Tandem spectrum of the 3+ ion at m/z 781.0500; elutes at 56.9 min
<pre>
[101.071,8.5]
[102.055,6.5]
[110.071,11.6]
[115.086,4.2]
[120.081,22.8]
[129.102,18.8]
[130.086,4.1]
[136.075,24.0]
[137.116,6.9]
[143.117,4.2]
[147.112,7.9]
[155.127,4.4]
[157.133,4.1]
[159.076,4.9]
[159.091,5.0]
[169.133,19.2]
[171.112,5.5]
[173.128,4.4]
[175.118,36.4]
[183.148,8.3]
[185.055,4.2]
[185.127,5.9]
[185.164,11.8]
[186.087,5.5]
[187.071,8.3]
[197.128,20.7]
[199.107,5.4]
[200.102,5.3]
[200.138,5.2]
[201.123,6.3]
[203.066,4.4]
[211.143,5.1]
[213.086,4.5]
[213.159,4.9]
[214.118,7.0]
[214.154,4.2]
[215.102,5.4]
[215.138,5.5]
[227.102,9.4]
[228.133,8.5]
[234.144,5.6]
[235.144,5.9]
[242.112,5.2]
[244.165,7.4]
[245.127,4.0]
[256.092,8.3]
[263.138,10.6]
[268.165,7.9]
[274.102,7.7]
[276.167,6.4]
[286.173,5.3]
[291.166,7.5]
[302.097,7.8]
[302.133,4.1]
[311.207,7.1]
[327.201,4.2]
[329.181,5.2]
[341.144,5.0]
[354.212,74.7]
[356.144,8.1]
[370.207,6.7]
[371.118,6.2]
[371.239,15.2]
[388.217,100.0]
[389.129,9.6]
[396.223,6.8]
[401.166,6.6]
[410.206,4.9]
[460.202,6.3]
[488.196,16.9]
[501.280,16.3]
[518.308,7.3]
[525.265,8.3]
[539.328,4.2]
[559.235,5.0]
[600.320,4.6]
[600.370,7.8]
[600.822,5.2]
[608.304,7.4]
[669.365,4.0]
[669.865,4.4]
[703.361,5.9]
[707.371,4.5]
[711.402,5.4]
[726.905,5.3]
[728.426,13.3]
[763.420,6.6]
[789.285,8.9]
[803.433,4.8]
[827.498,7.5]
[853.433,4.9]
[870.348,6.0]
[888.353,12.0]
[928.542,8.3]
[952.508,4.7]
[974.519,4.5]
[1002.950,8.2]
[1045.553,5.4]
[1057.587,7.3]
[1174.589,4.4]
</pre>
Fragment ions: 147.112 = y1, 234.144 = y2, 291.166 = y3, 388.217 = y4, 600.370 = y6, 728.426 = y7, 827.498 = y8, 928.542 = y9, 1057.587 = y10, 726.905 = y14++, 187.071 = b2, 274.102 = b3, 389.129 = b4, 488.196 = b5, 559.235 = b6, 789.285 = b8, 888.353 = b9, 129.102 = y1-H2O, 130.086 = y1-NH3, 370.207 = y4-H2O, 711.402 = y7-NH3, 669.865 = y13-NH3++, 256.092 = b3-H2O, 371.118 = b4-H2O, 870.348 = b9-H2O, 159.076 = a2, 460.202 = a5, 242.112 = internal PGS, 268.165 = internal PVA, 302.097 = internal ADD, 302.133 = internal SDV, 327.201 = internal VQV, 329.181 = internal TVQ, 396.223 = internal PVAQ, 401.166 = internal DVAD, 525.265 = internal PVAQE, 101.071 = immonium Q, 102.055 = immonium E
Top hit: ADSDVADDVPVAQETVQVIPGSK with an M+1 precursor
Certainty: 55%
Not ruled out: ADSDVADDVPVAQ[Deamidated]ETVQVIPGSK (35%)
Deamidation and a 13C precursor both add about 1 Da.
Measured neutral mass: 2340.128 Da (M+1 peak)

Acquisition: The sample was prepared from Homo sapiens. Peptides were generated by digestion with trypsin. The data were collected using HCD fragmentation.